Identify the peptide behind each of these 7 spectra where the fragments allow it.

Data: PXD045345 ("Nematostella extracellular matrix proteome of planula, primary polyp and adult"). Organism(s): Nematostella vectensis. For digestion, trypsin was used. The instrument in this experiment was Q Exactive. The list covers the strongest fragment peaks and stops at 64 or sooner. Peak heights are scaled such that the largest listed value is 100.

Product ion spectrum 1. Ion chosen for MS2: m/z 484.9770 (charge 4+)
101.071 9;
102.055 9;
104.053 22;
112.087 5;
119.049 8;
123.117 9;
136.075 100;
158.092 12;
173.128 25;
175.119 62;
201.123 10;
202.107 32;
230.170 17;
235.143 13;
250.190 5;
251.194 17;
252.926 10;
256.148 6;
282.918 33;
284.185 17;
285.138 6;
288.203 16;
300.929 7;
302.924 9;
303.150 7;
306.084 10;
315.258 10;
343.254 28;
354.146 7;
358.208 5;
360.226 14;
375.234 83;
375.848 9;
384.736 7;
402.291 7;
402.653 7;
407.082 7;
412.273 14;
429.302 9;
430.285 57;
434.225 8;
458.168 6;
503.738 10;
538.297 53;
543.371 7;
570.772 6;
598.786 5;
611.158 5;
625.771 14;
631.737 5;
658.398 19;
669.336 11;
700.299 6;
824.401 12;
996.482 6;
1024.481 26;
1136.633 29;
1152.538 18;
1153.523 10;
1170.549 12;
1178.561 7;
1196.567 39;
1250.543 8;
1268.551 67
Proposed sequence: [TMT6plex]-LSLDQAEEDMYSLR with a calcium ion in place of two protons (+37.947 Da); the site is not settled, probability 90%
Peak assignments:
101.071 9 immonium Q;
102.055 9 immonium E;
104.053 22 immonium M;
112.087 5 immonium R-NH3;
119.049 8 ?;
123.117 9 ?;
136.075 100 immonium Y;
158.092 12 y1-NH3;
173.128 25 internal SL-CO;
175.119 62 y1;
201.123 10 internal SL;
202.107 32 ?;
230.170 17 whole tag;
235.143 13 ?;
250.190 5 ?;
251.194 17 ?;
252.926 10 ?;
256.148 6 ?;
282.918 33 ?;
284.185 17 ?;
285.138 6 ?;
288.203 16 y2;
300.929 7 ?;
302.924 9 ?;
303.150 7 ?;
306.084 10 ?;
315.258 10 a1;
343.254 28 b1;
354.146 7 ?;
358.208 5 y3-NH3;
360.226 14 ?;
375.234 83 y3;
375.848 9 ?;
384.736 7 ?;
402.291 7 a2;
402.653 7 ?;
407.082 7 ?;
412.273 14 b2-H2O;
429.302 9 ?;
430.285 57 b2;
434.225 8 ?;
458.168 6 ?;
503.738 10 ?;
538.297 53 y4;
543.371 7 b3;
570.772 6 ?;
598.786 5 ?;
611.158 5 ?;
625.771 14 ?;
631.737 5 ?;
658.398 19 ?;
669.336 11 y5;
700.299 6 ?;
824.401 12 b5;
996.482 6 a7;
1024.481 26 b7;
1136.633 29 ?;
1152.538 18 ?;
1153.523 10 b8;
1170.549 12 ?;
1178.561 7 ?;
1196.567 39 ?;
1250.543 8 b9-H2O;
1268.551 67 b9

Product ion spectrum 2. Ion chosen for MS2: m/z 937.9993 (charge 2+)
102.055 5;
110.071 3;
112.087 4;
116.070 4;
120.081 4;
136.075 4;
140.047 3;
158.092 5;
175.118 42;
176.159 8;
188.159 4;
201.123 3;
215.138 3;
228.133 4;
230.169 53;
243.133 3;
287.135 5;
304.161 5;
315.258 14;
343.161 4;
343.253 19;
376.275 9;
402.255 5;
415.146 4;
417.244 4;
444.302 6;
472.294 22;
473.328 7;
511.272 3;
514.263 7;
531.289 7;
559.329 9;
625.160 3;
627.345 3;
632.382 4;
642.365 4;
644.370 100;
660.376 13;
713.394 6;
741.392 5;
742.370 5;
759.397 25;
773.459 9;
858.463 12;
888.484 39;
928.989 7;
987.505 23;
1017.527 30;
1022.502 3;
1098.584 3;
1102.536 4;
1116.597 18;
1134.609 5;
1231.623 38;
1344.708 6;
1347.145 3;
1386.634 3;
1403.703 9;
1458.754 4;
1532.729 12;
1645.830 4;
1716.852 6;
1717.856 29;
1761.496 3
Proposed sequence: [TMT6plex]-LESTLDEVN[Deamidated]LNLER, probability 99%
PTMs: a TMT 6/10/11-plex tag on the N-terminus and deamidation on N9; Formula: C77[13C]4H136N19[15N]O30; Precursor error: +0.3 ppm; Intensity explained: 82%; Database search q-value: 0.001
Peak assignments:
102.055 5 immonium E;
110.071 3 ?;
112.087 4 immonium R-NH3;
116.070 4 ?;
120.081 4 ?;
136.075 4 ?;
140.047 3 ?;
158.092 5 y1-NH3;
175.118 42 y1;
176.159 8 ?;
188.159 4 ?;
201.123 3 ?;
215.138 3 internal TL;
228.133 4 internal LN;
230.169 53 whole tag;
243.133 3 internal LE;
287.135 5 y2-NH3;
304.161 5 y2;
315.258 14 a1;
343.161 4 internal N[Deamidated]LN;
343.253 19 b1;
376.275 9 ?;
402.255 5 ?;
415.146 4 ?;
417.244 4 y3;
444.302 6 a2;
472.294 22 b2;
473.328 7 ?;
511.272 3 ?;
514.263 7 y4-NH3;
531.289 7 y4;
559.329 9 b3;
625.160 3 ?;
627.345 3 y5-NH3;
632.382 4 a4;
642.365 4 b4-H2O;
644.370 100 y5;
660.376 13 b4;
713.394 6 ?;
741.392 5 y6-H2O;
742.370 5 y6-NH3;
759.397 25 y6;
773.459 9 b5;
858.463 12 y7;
888.484 39 b6;
928.989 7 parent-H2O 2+;
987.505 23 y8;
1017.527 30 b7;
1022.502 3 ?;
1098.584 3 b8-H2O;
1102.536 4 y9;
1116.597 18 b8;
1134.609 5 ?;
1231.623 38 b9;
1344.708 6 b10;
1347.145 3 ?;
1386.634 3 ?;
1403.703 9 y12;
1458.754 4 b11;
1532.729 12 y13;
1645.830 4 ?;
1716.852 6 ?;
1717.856 29 ?;
1761.496 3 ?

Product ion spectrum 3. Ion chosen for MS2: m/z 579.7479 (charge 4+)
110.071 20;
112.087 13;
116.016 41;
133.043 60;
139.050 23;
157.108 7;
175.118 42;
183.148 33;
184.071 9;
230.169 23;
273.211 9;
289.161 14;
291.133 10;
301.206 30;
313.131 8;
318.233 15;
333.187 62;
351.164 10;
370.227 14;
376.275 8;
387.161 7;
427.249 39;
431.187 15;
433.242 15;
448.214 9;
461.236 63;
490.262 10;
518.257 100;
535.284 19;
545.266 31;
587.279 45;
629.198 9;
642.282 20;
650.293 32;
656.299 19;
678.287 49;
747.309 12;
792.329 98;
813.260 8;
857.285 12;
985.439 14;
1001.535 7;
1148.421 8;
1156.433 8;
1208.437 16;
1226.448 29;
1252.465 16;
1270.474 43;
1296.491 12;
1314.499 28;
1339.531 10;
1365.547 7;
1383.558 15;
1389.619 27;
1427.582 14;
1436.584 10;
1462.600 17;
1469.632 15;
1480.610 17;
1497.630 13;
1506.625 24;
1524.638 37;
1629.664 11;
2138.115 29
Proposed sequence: [TMT6plex]-AC[Carbamidomethyl]GC[Carbamidomethyl]NPLGTIGEC[Carbamidomethyl]NPDTGR with a calcium ion in place of two protons (+37.947 Da); the site is not settled, probability 90%
Peak assignments:
110.071 20 ?;
112.087 13 immonium R-NH3;
116.016 41 ?;
133.043 60 immonium C(cam);
139.050 23 ?;
157.108 7 y1-H2O;
175.118 42 y1;
183.148 33 ?;
184.071 9 ?;
230.169 23 whole tag;
273.211 9 a1;
289.161 14 ?;
291.133 10 ?;
301.206 30 b1;
313.131 8 ?;
318.233 15 ?;
333.187 62 y3;
351.164 10 ?;
370.227 14 ?;
376.275 8 ?;
387.161 7 ?;
427.249 39 ?;
431.187 15 y4-NH3;
433.242 15 a2;
448.214 9 y4;
461.236 63 b2;
490.262 10 a3;
518.257 100 b3;
535.284 19 ?;
545.266 31 y5;
587.279 45 ?;
629.198 9 ?;
642.282 20 y6-NH3;
650.293 32 a4;
656.299 19 ?;
678.287 49 b4;
747.309 12 ?;
792.329 98 b5;
813.260 8 ?;
857.285 12 ?;
985.439 14 b7-NH3;
1001.535 7 ?;
1148.421 8 ?;
1156.433 8 y10;
1208.437 16 ?;
1226.448 29 ?;
1252.465 16 ?;
1270.474 43 ?;
1296.491 12 y12-H2O;
1314.499 28 y12;
1339.531 10 ?;
1365.547 7 ?;
1383.558 15 ?;
1389.619 27 ?;
1427.582 14 y13;
1436.584 10 ?;
1462.600 17 ?;
1469.632 15 a12;
1480.610 17 b12-NH3;
1497.630 13 b12;
1506.625 24 y14-H2O;
1524.638 37 y14;
1629.664 11 ?;
2138.115 29 ?

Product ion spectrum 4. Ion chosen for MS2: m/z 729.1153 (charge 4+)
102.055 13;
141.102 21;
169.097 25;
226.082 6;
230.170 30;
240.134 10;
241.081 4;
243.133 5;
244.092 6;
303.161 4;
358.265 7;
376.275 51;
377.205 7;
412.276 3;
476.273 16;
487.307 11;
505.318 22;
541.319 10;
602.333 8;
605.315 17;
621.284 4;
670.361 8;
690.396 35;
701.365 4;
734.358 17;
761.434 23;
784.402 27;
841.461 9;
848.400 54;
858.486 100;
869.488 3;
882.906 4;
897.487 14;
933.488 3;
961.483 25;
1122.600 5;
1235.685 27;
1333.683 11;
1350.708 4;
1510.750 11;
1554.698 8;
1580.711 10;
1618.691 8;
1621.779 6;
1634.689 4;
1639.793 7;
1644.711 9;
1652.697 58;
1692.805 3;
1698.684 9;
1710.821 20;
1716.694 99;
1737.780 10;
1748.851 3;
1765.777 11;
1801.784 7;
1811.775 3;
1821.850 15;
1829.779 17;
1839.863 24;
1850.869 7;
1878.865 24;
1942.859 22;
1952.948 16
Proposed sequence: [TMT6plex]-M[Oxidation]VEENLLEAEC[Carbamidomethyl]DILIPAANEK[TMT6plex] with a potassium ion in place of a proton (+37.956 Da); the site is not settled, probability 90%
Peak assignments:
102.055 13 immonium E;
141.102 21 internal PA-CO;
169.097 25 internal PA;
226.082 6 internal EN-H2O;
230.170 30 whole tag;
240.134 10 internal PAA;
241.081 4 ?;
243.133 5 internal LE;
244.092 6 internal EN;
303.161 4 ?;
358.265 7 y1-H2O;
376.275 51 y1;
377.205 7 b1;
412.276 3 b2-CH4SO;
476.273 16 b2;
487.307 11 y2-H2O;
505.318 22 y2;
541.319 10 b3-CH4SO;
602.333 8 y3-NH3;
605.315 17 b3;
621.284 4 ?;
670.361 8 b4-CH4SO;
690.396 35 y4;
701.365 4 ?;
734.358 17 b4;
761.434 23 y5;
784.402 27 b5-CH4SO;
841.461 9 y6-NH3;
848.400 54 b5;
858.486 100 y6;
869.488 3 ?;
882.906 4 ?;
897.487 14 b6-CH4SO;
933.488 3 a6;
961.483 25 b6;
1122.600 5 ?;
1235.685 27 ?;
1333.683 11 y10-NH3;
1350.708 4 y10;
1510.750 11 y11;
1554.698 8 ?;
1580.711 10 ?;
1618.691 8 ?;
1621.779 6 y12-H2O;
1634.689 4 ?;
1639.793 7 y12;
1644.711 9 ?;
1652.697 58 b12-CH4SO;
1692.805 3 y13-H2O;
1698.684 9 b12-H2O;
1710.821 20 y13;
1716.694 99 b12;
1737.780 10 ?;
1748.851 3 ?;
1765.777 11 b13-CH4SO;
1801.784 7 a13;
1811.775 3 b13-H2O;
1821.850 15 y14-H2O;
1829.779 17 b13;
1839.863 24 y14;
1850.869 7 ?;
1878.865 24 b14-CH4SO;
1942.859 22 b14;
1952.948 16 y15

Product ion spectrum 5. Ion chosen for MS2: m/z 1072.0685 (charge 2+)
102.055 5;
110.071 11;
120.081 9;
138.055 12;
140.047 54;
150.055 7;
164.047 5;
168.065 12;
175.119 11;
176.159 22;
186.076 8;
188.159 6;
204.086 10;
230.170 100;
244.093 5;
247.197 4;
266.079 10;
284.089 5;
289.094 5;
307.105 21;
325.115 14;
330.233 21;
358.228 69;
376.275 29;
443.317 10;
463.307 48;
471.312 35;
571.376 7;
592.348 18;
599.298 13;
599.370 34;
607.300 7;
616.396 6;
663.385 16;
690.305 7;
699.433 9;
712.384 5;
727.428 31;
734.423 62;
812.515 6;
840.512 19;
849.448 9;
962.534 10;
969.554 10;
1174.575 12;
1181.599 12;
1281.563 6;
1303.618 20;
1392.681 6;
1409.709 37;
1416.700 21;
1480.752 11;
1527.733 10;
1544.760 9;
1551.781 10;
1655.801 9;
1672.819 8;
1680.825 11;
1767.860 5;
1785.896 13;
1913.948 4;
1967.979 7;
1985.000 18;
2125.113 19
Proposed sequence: [TMT6plex]-QLQQLED[Dehydrated]DLDAAESK[TMT6plex], probability 45%; [TMT6plex]-QLQQLEDD[Dehydrated]LDAAESK[TMT6plex], probability 45%
Peak assignments (first sequence):
102.055 5 immonium E;
110.071 11 ?;
120.081 9 ?;
138.055 12 ?;
140.047 54 ?;
150.055 7 ?;
164.047 5 ?;
168.065 12 ?;
175.119 11 ?;
176.159 22 ?;
186.076 8 ?;
188.159 6 ?;
204.086 10 ?;
230.170 100 whole tag;
244.093 5 ?;
247.197 4 ?;
266.079 10 ?;
284.089 5 ?;
289.094 5 ?;
307.105 21 ?;
325.115 14 ?;
330.233 21 a1;
358.228 69 b1;
376.275 29 y1;
443.317 10 a2;
463.307 48 y2;
471.312 35 b2;
571.376 7 a3;
592.348 18 y3;
599.298 13 ?;
599.370 34 b3;
607.300 7 ?;
616.396 6 ?;
663.385 16 y4;
690.305 7 ?;
699.433 9 a4;
712.384 5 ?;
727.428 31 b4;
734.423 62 y5;
812.515 6 a5;
840.512 19 b5;
849.448 9 y6;
962.534 10 y7;
969.554 10 b6;
1174.575 12 y9;
1181.599 12 b8;
1281.563 6 ?;
1303.618 20 y10;
1392.681 6 b10-NH3;
1409.709 37 b10;
1416.700 21 y11;
1480.752 11 b11;
1527.733 10 y12-NH3;
1544.760 9 y12;
1551.781 10 b12;
1655.801 9 y13-NH3;
1672.819 8 y13;
1680.825 11 b13;
1767.860 5 b14;
1785.896 13 y14;
1913.948 4 ?;
1967.979 7 ?;
1985.000 18 ?;
2125.113 19 ?

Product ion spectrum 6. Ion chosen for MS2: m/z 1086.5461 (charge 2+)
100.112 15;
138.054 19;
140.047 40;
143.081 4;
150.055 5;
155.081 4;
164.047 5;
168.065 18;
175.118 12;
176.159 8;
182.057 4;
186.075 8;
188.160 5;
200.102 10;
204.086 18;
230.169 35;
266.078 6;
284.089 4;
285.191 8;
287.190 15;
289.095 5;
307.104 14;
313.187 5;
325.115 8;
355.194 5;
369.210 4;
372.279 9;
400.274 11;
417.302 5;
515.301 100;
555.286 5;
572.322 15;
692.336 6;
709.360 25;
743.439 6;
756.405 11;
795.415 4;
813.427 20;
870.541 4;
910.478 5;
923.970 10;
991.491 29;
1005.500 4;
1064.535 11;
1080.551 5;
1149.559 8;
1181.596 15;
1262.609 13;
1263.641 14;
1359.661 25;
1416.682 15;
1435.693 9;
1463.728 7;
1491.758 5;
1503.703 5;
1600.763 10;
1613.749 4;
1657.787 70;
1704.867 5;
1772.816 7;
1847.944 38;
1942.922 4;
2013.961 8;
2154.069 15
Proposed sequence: [TMT6plex]-GLDGPSGPP[Oxidation]GTPGQPGP[Oxidation]P[Oxidation]GPR, probability 25%; [TMT6plex]-GLDGPSGPP[Oxidation]GTPGQPGPP[Oxidation]GP[Oxidation]R, probability 25%; [TMT6plex]-GLDGPSGPP[Oxidation]GTPGQP[Oxidation]GPP[Oxidation]GPR, probability 20%; something unlisted, probability 30%
Peak assignments (first sequence):
100.112 15 ?;
138.054 19 ?;
140.047 40 ?;
143.081 4 ?;
150.055 5 ?;
155.081 4 internal GP;
164.047 5 ?;
168.065 18 ?;
175.118 12 y1;
176.159 8 ?;
182.057 4 ?;
186.075 8 ?;
188.160 5 ?;
200.102 10 ?;
204.086 18 ?;
230.169 35 whole tag;
266.078 6 ?;
284.089 4 ?;
285.191 8 ?;
287.190 15 b1;
289.095 5 ?;
307.104 14 ?;
313.187 5 ?;
325.115 8 ?;
355.194 5 ?;
369.210 4 ?;
372.279 9 a2;
400.274 11 b2;
417.302 5 ?;
515.301 100 b3;
555.286 5 y5;
572.322 15 b4;
692.336 6 y7-NH3;
709.360 25 y7;
743.439 6 ?;
756.405 11 b6;
795.415 4 b7-H2O;
813.427 20 b7;
870.541 4 ?;
910.478 5 b8;
923.970 10 ?;
991.491 29 y10;
1005.500 4 ?;
1064.535 11 ?;
1080.551 5 b10;
1149.559 8 y12;
1181.596 15 b11;
1262.609 13 y13;
1263.641 14 ?;
1359.661 25 y14;
1416.682 15 y15;
1435.693 9 ?;
1463.728 7 b14;
1491.758 5 ?;
1503.703 5 y16;
1600.763 10 y17;
1613.749 4 ?;
1657.787 70 y18;
1704.867 5 ?;
1772.816 7 y19;
1847.944 38 ?;
1942.922 4 ?;
2013.961 8 ?;
2154.069 15 ?

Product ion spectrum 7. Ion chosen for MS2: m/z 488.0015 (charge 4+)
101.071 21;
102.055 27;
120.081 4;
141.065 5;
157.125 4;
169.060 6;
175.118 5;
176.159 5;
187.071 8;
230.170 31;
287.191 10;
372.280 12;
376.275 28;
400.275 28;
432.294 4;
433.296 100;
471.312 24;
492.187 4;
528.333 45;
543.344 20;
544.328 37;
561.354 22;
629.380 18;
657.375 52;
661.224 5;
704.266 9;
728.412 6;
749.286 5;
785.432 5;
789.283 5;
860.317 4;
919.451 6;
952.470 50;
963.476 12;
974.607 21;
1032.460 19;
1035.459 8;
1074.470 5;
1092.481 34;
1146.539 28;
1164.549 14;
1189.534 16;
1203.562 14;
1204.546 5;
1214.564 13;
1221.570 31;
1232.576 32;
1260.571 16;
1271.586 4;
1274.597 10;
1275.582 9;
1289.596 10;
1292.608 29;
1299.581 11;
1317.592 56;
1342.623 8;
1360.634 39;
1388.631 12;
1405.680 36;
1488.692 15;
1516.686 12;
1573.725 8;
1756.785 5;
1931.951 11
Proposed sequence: [TMT6plex]-GIAGEAGPDGPAGAQGK[TMT6plex] plus a calcium ion in place of two protons (+37.947 Da), site not determined, probability 90%
Peak assignments:
101.071 21 immonium Q;
102.055 27 immonium E;
120.081 4 ?;
141.065 5 ?;
157.125 4 ?;
169.060 6 internal GE-H2O;
175.118 5 ?;
176.159 5 ?;
187.071 8 internal GE;
230.170 31 whole tag;
287.191 10 b1;
372.280 12 a2;
376.275 28 y1;
400.275 28 b2;
432.294 4 ?;
433.296 100 y2;
471.312 24 b3;
492.187 4 ?;
528.333 45 b4;
543.344 20 y3-H2O;
544.328 37 y3-NH3;
561.354 22 y3;
629.380 18 a5;
657.375 52 b5;
661.224 5 ?;
704.266 9 ?;
728.412 6 b6;
749.286 5 ?;
785.432 5 b7;
789.283 5 ?;
860.317 4 ?;
919.451 6 ?;
952.470 50 ?;
963.476 12 ?;
974.607 21 ?;
1032.460 19 ?;
1035.459 8 b9;
1074.470 5 b10-H2O;
1092.481 34 b10;
1146.539 28 y10-H2O;
1164.549 14 y10;
1189.534 16 b11;
1203.562 14 y11-H2O;
1204.546 5 y11-NH3;
1214.564 13 ?;
1221.570 31 y11;
1232.576 32 a12;
1260.571 16 b12;
1271.586 4 ?;
1274.597 10 y12-H2O;
1275.582 9 y12-NH3;
1289.596 10 a13;
1292.608 29 y12;
1299.581 11 b13-H2O;
1317.592 56 b13;
1342.623 8 ?;
1360.634 39 a14;
1388.631 12 b14;
1405.680 36 ?;
1488.692 15 a15;
1516.686 12 b15;
1573.725 8 ?;
1756.785 5 ?;
1931.951 11 ?